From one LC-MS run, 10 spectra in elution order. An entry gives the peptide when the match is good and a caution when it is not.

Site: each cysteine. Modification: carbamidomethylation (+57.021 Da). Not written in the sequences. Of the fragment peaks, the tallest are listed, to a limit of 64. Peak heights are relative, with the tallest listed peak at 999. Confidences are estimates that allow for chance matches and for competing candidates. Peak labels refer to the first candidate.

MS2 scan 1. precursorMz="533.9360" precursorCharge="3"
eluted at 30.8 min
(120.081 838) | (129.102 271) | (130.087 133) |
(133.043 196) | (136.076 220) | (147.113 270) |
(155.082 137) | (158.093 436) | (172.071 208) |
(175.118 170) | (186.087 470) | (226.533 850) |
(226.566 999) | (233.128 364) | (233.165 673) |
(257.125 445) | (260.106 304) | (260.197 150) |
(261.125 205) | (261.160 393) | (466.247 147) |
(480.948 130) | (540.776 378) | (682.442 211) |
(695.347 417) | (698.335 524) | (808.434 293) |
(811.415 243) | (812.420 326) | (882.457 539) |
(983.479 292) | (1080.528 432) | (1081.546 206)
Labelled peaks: 120.081 is imm. F, 129.102 is y(1)-H2O, 130.087 is y(1)-NH3, 133.043 is imm. C(cam), 147.113 is y(1), 233.165 is a(2), 260.197 is y(2), 261.160 is b(2), 540.776 is y(11)++, 812.420 is y(8)
Possible sequences:
* IFVCPGNGGTAHELK [good]
Mods: only the fixed ones
Share of listed intensity explained: 31%
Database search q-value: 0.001

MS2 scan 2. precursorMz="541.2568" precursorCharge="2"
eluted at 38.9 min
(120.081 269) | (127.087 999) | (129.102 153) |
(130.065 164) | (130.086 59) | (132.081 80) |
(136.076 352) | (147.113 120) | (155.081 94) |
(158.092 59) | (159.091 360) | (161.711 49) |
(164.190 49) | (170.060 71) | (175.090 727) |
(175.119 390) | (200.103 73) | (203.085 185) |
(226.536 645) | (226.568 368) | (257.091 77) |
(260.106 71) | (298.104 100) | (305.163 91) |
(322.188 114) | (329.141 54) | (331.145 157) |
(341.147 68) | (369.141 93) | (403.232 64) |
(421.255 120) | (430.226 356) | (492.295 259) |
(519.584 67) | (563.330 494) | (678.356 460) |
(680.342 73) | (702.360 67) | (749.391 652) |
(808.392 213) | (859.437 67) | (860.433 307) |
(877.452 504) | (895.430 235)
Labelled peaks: 136.076 is imm. Y, 158.092 is y(1)-NH3, 159.091 is imm. W, 175.119 is y(1), 331.145 is b(3), 403.232 is y(3), 680.342 is y(5), 808.392 is y(7), 895.430 is y(8)
Possible sequences:
* WSGANYIDR [firm]
Mods: none
Share of listed intensity explained: 19%
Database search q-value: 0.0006
Likely also present: AMQADAAVFR, 2+, precursor 540.27. Ions: 203.085 is b(2), 322.188 is y(2), 421.255 is y(3), 492.295 is y(4), 563.330 is y(5), 678.356 is y(6), 877.452 is y(8)

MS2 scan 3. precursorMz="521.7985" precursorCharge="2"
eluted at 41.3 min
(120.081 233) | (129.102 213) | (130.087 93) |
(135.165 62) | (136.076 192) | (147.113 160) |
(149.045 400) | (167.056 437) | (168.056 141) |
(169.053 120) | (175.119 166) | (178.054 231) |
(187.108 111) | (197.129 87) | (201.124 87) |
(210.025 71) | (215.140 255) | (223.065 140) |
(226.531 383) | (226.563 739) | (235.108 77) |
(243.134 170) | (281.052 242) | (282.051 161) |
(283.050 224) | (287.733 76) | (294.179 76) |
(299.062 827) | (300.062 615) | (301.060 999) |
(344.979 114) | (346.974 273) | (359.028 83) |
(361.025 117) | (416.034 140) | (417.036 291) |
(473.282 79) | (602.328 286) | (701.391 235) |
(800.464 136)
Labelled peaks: 175.119 is y(1), 215.140 is a(2), 243.134 is b(2), 473.282 is y(4), 602.328 is y(5), 701.391 is y(6), 800.464 is y(7)
Possible sequences:
* ELVVEQGLR [good]
Mods: none
Share of listed intensity explained: 14%
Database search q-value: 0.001

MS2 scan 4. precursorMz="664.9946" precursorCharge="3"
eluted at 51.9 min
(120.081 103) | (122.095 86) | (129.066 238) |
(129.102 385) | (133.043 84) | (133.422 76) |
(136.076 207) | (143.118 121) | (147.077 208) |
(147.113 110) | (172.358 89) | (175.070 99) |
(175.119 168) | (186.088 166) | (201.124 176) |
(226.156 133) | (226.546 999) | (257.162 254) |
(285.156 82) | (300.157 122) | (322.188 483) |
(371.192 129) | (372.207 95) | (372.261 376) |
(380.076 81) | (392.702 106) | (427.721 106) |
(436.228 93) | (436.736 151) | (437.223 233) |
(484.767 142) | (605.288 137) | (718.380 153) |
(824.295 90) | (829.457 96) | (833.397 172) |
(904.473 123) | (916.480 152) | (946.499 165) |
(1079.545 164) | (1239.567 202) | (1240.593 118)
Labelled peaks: 129.066 is b(2), 129.102 is y(1)-H2O, 133.043 is imm. C(cam), 136.076 is imm. Y, 147.113 is y(1), 186.088 is b(3), 257.162 is a(4), 285.156 is b(4), 300.157 is VEA internal, 371.192 is VEAA internal, 372.261 is y(3), 916.480 is y(9), 1079.545 is y(10), 1239.567 is y(11)
Possible sequences:
* AGGVVEAAVCYSGDVADPKK [good]
Mods: only the fixed ones
Share of listed intensity explained: 36%
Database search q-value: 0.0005

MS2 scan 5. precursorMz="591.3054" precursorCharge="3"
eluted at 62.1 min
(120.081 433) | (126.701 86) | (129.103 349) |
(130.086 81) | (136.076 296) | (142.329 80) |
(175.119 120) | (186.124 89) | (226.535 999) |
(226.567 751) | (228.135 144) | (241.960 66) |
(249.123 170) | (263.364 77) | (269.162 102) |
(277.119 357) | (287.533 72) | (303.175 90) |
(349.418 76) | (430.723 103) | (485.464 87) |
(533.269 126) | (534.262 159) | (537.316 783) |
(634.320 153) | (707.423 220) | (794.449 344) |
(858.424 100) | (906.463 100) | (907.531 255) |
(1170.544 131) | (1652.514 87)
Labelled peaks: 120.081 is imm. F, 136.076 is imm. Y, 175.119 is y(1), 228.135 is b(2), 303.175 is y(3), 533.269 is y(5), 634.320 is y(6), 1170.544 is y(10)
Possible sequences:
* INVFKEYPFTTEGAR [good]
Mods: none
Share of listed intensity explained: 21%
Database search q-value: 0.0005

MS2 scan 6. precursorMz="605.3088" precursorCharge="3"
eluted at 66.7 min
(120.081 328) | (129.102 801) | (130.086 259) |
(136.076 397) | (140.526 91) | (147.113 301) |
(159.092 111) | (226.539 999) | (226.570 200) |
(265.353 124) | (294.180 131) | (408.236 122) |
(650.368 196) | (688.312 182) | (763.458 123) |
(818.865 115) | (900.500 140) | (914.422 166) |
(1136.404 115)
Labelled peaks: 120.081 is imm. F, 129.102 is y(1)-H2O, 130.086 is y(1)-NH3, 147.113 is y(1), 159.092 is imm. W, 294.180 is y(2), 650.368 is y(5), 688.312 is b(6), 763.458 is y(6), 900.500 is y(7), 914.422 is b(8)
Possible sequences:
* KLDTDDPEHIGWLFK [good]
Mods: none
Share of listed intensity explained: 56%
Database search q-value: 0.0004

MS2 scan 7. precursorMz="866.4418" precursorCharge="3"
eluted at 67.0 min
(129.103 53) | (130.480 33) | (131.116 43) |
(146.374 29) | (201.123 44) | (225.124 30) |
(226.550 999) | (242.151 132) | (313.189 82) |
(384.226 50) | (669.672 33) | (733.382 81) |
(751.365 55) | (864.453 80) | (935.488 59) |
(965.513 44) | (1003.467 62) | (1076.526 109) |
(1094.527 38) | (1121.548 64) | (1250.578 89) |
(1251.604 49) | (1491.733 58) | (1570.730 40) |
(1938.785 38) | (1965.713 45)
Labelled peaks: 129.103 is y(1)-H2O, 201.123 is y(2)-NH3, 733.382 is y(7), 864.453 is b(7), 965.513 is b(8), 1076.526 is y(10), 1094.527 is b(9)
Possible sequences:
* SYRVETKTELSNLLDDPEFAAAK [tentative]

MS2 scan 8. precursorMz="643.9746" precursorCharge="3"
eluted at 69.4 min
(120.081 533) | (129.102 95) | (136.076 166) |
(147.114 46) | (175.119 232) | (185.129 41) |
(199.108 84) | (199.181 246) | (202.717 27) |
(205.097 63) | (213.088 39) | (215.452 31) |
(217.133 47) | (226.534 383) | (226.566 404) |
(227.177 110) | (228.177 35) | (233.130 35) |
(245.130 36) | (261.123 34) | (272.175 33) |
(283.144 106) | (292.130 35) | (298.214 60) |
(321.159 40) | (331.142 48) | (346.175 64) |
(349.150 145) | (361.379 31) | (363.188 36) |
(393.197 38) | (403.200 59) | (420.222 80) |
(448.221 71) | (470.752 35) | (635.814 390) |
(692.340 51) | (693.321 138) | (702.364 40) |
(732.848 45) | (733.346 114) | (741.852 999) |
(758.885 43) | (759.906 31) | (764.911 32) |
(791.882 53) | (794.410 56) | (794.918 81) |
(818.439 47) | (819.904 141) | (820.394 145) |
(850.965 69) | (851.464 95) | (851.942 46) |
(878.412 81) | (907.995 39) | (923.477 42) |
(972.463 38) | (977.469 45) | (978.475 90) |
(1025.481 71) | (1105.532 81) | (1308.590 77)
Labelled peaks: 120.081 is imm. F, 175.119 is y(1), 205.097 is GF internal, 213.088 is PD internal, 292.130 is b(3), 321.159 is a(4), 331.142 is b(4)-H2O, 349.150 is b(4), 420.222 is a(5), 448.221 is b(5), 470.752 is y(7)++, 635.814 is y(10)++, 693.321 is y(11)++, 732.848 is y(12)-H2O++, 733.346 is y(12)-NH3++, 741.852 is y(12)++, 819.904 is y(14)++, 878.412 is b(16)++, 923.477 is y(7)-NH3
Possible sequences:
* SGFGVPDSNEFFTRVDR [good]
Mods: none
Share of listed intensity explained: 48%
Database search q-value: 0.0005

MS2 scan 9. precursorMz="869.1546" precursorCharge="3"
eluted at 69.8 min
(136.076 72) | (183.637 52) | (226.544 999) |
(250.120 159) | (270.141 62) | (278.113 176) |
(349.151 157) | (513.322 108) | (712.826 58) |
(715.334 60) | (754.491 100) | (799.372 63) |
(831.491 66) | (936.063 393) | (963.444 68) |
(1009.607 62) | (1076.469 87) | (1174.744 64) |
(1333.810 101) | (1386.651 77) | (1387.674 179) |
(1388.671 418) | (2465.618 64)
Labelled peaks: 513.322 is y(5), 754.491 is y(7), 936.063 is y(18)++, 1009.607 is y(19)++, 1174.744 is y(11)
Possible sequences:
* IADSSNFPITNISAAHVIIKPGALR [tentative]

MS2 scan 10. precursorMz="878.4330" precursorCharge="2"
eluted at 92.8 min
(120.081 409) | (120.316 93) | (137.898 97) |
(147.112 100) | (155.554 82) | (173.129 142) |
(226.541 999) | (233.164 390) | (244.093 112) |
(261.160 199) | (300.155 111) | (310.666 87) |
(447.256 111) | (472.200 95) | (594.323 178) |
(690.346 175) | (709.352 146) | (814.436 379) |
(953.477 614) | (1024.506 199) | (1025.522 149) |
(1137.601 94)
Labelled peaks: 120.081 is imm. F, 147.112 is y(1), 233.164 is a(2), 244.093 is DQ internal, 261.160 is b(2), 447.256 is y(4), 472.200 is LDDQ internal, 594.323 is y(5), 709.352 is y(6), 953.477 is y(8), 1024.506 is y(9), 1137.601 is y(10)
Possible sequences:
* FLDDQLAPFDFSNVK [firm]
Mods: none
Share of listed intensity explained: 53%
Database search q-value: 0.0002

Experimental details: Sample species: Fomitopsis pinicola. The proteins underwent trypsin digestion. The experiment used Orbitrap Exploris 480 as its mass spectrometer.